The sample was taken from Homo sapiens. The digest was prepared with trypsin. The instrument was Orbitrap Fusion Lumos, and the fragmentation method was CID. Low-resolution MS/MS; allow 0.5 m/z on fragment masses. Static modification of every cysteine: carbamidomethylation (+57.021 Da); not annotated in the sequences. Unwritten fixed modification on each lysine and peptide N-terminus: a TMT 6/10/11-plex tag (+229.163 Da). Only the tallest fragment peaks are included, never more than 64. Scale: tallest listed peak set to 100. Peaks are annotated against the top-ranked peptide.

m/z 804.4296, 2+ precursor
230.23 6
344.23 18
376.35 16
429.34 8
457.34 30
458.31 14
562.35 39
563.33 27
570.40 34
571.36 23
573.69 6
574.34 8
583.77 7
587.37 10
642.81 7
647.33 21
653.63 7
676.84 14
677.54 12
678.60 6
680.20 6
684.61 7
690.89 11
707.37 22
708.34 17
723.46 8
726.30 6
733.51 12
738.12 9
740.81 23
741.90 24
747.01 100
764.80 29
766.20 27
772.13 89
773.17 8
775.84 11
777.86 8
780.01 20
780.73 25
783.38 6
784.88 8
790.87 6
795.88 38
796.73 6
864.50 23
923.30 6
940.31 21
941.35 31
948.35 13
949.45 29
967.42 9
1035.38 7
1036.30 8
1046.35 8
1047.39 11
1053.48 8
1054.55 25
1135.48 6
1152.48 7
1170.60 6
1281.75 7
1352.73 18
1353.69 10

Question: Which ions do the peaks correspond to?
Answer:
m/z 376.35: y1 +K
m/z 562.35: y3 +SV
m/z 677.54: y4 +D
m/z 344.23: b1 +N
m/z 457.34: b2 +I
m/z 570.40: b3 +I
m/z 707.37: b4 +H
m/z 1053.48: y8-H3PO4
m/z 583.77: y9-H3PO4++
m/z 429.34: a2
m/z 795.88: precursor-H2O++
m/z 678.60: y4 M+1

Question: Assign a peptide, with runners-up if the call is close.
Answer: NIIHGS[Phospho]DSVK
Estimated confidence: high, 99%

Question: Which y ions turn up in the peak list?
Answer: y1, y3 and y4.